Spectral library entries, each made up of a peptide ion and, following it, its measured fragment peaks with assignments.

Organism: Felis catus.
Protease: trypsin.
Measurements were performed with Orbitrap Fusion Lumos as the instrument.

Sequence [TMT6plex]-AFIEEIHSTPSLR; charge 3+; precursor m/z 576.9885
```text
1021.494[15%]
996.599[13%]
986.523[10%]
957.499[11%]
932.529[17%] (b6)
930.501[10%]
874.428[42%]
856.424[10%]
855.492[15%]
846.438[9%]
819.445[49%] (b5)
810.429[18%]
803.389[15%]
797.428[20%] (y7)
791.899[11%]
785.383[19%]
744.435[30%]
721.882[9%]
708.424[43%]
698.393[13%]
690.402[33%] (b4)
684.366[12%]
660.367[49%] (y6)
614.333[10%]
573.334[12%] (y5)
570.788[13%]
561.357[86%] (b3)
561.298[12%]
560.361[9%]
560.287[30%]
544.331[25%]
535.300[10%] (b7^2)
520.830[10%]
506.318[35%]
503.292[13%]
493.767[50%]
491.249[63%]
478.324[10%]
472.289[10%] (y4)
459.313[15%]
456.337[10%]
433.298[100%]
428.714[17%]
393.233[17%]
393.195[66%]
376.276[38%]
358.684[13%]
355.069[20%]
351.200[16%]
343.255[12%]
303.168[17%]
295.141[9%]
294.654[15%]
285.010[10%]
272.175[10%]
267.149[11%]
230.170[46%] (cleaved tag)
226.119[11%]
178.241[9%]
175.119[18%] (y1)
136.076[10%]
120.081[93%] (Imm-F)
110.071[51%] (Imm-H)
101.071[9%]
```
ID confidence: 0.99

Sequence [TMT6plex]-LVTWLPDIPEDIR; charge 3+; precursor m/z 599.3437
```text
1716.815[8%]
1646.283[7%]
1448.795[8%]
1431.242[9%]
1066.557[14%]
1066.443[7%]
995.588[11%]
954.489[82%] (y8)
944.820[8%]
857.437[14%] (y7)
844.489[8%]
842.534[35%] (b5)
819.419[13%]
813.474[100%]
812.464[10%]
788.474[9%]
785.484[13%]
742.410[54%] (y6)
729.452[69%] (b4)
713.477[8%]
711.439[22%] (b4-H2O)
701.454[26%] (a4)
700.391[22%]
685.484[8%]
652.365[17%]
629.325[76%] (y5)
620.956[8%]
618.346[13%]
616.381[11%]
606.309[10%]
603.338[69%]
543.371[89%] (b3)
525.361[30%] (b3-H2O)
524.308[14%]
490.253[11%]
489.362[9%]
473.329[14%]
456.338[8%]
442.323[28%] (b2)
414.328[8%] (a2)
403.230[12%] (y3)
386.203[10%] (y3-NH3)
377.239[11%]
376.277[14%]
357.178[10%]
350.699[18%]
343.254[26%] (b1)
342.129[16%] (int(PED))
326.171[12%] (int(LPD))
288.218[8%]
288.203[71%] (y2)
273.119[20%]
248.181[8%]
244.093[21%]
230.170[42%] (cleaved tag)
227.103[8%] (int(PE))
213.087[55%] (int(PD))
187.086[9%]
185.092[9%] (int(PD-CO))
175.119[17%] (y1)
159.092[30%] (Imm-W)
136.075[25%]
120.081[34%]
110.071[7%]
```
ID confidence: 0.99

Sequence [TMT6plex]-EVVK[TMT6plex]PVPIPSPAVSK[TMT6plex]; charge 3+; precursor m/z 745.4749
```text
1320.850[10%]
1292.872[4%]
1163.744[2%]
1124.687[22%] (y9)
1110.728[13%] (b6)
1082.730[3%] (a6)
1039.146[7%]
1038.651[2%]
1027.632[3%] (y8)
1011.661[2%] (b5)
1003.128[2%]
956.612[2%]
953.598[3%]
938.609[2%] (y14^2)
925.610[2%]
914.552[72%] (y7)
896.538[3%] (y7-H2O)
886.615[2%]
827.484[2%]
817.498[9%] (y6)
760.491[3%]
758.486[4%]
757.485[2%]
752.979[6%] (b10^2)
739.477[3%] (p-H2O^3)
730.466[34%] (y5)
687.468[3%]
660.937[47%] (b8^2)
646.940[30%]
633.414[9%] (y4)
604.396[8%] (b7^2)
590.396[3%]
582.399[8%]
562.377[13%] (y3)
557.350[8%] (b3)
555.869[100%] (b6^2)
555.368[4%]
541.871[44%]
506.335[10%] (b5^2)
492.336[3%]
489.361[3%]
463.308[25%] (y2)
458.281[7%] (b2)
457.808[30%] (b4^2)
457.780[3%] (y7^2)
452.252[2%] (int(PSPAV))
443.810[5%]
430.286[2%] (a2)
409.254[2%] (y6^2)
376.276[9%] (y1)
365.737[18%] (y5^2)
359.213[9%] (b1)
353.183[4%] (int(PSPA))
268.166[3%] (int(PAV))
256.130[2%] (int(SPA))
230.170[15%] (cleaved tag)
211.144[2%] (int(PI))
185.092[3%] (int(PS))
183.149[5%] (int(PI-CO))
178.238[3%]
169.097[5%] (int(PA))
157.097[3%] (int(PS-CO))
141.102[2%] (int(PA-CO))
110.071[2%]
```
ID confidence: 0.99